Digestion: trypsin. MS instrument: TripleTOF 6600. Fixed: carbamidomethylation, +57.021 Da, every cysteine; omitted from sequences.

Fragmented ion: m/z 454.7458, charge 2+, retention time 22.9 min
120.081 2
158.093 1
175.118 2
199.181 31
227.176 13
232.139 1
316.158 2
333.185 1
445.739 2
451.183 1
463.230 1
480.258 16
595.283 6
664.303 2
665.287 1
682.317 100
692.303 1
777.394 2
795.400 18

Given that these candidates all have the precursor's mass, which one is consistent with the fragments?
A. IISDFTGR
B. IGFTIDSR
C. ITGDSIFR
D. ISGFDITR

Answer: A
The matched b and y ions number 8 for A, 2 for B, 2 for C and 2 for D.

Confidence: almost certain
Identified fragments: 175.118 -> y1, 232.139 -> y2, 333.185 -> y3, 480.258 -> y4, 595.283 -> y5, 682.317 -> y6, 795.400 -> y7, 227.176 -> b2, 158.093 -> y1-NH3, 316.158 -> y3-NH3, 463.230 -> y4-NH3, 664.303 -> y6-H2O, 665.287 -> y6-NH3, 777.394 -> y7-H2O, 199.181 -> a2, 445.739 -> prec-H2O++, 451.183 -> int SDFT, 120.081 -> imm(F)